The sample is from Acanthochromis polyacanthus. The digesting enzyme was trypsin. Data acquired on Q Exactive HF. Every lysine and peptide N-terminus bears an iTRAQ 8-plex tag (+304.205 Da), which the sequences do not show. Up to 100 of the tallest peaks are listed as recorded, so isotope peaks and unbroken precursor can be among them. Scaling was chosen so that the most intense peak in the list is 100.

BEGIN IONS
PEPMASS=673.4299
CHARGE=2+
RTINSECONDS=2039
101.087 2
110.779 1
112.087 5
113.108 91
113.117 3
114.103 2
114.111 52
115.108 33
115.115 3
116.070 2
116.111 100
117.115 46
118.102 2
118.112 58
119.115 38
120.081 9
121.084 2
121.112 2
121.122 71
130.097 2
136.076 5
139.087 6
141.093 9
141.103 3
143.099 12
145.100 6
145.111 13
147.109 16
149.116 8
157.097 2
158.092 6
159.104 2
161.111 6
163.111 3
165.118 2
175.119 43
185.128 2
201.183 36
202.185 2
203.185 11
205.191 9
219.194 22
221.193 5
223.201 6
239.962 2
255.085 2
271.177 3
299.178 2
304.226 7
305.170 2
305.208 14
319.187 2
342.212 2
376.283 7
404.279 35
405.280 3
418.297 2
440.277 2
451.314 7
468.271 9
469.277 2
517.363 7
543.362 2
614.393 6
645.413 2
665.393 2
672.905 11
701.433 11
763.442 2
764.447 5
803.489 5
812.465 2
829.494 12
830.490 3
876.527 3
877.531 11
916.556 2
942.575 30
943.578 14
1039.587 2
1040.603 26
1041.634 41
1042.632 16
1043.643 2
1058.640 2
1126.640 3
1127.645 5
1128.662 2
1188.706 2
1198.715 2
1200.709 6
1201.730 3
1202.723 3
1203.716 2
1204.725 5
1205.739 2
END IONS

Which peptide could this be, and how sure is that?
VLQSALAAIR
Est. probability: 0.90
Could also be: nothing close

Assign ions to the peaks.
175.119	y1
543.362	y5
614.393	y6
701.433	y7
829.494	y8
942.575	y9
404.279	b1
517.363	b2
645.413	b3
803.489	b5
916.556	b6
1058.640	b8
158.092	y1-NH3
271.177	y2-NH3
342.212	y3-NH3
812.465	y8-NH3
1041.634	b8-NH3
376.283	a1
112.087	imm R-NH3
113.108	reporter ion
113.117	reporter ion
114.103	reporter ion
114.111	reporter ion
115.108	reporter ion
115.115	reporter ion
116.111	reporter ion
117.115	reporter ion
118.102	reporter ion
118.112	reporter ion
119.115	reporter ion
121.112	reporter ion
121.122	reporter ion
405.280	b1 M+1
943.578	y9 M+1
1042.632	b8-NH3 M+1
1043.643	b8-NH3 M+2